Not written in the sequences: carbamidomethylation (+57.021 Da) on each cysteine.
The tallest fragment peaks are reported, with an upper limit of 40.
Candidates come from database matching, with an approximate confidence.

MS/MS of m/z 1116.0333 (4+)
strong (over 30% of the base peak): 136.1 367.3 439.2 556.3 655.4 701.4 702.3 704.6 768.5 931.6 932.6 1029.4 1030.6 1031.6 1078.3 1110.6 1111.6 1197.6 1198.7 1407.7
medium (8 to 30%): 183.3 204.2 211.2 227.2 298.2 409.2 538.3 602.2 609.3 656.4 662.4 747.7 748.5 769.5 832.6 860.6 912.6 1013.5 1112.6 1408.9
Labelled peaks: no assignments
Peptide: unidentified
Observed mass: 4460.104 Da

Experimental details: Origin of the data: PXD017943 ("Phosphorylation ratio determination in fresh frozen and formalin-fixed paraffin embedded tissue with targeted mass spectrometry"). The sample analysed here came from Homo sapiens. Sample conditions: material: formalin-fixed paraffin-embedded brain tissue; clinical group: normal brain. Analysis was carried out on Orbitrap Fusion Lumos. MS2 resolution: low (0.5 m/z tolerance).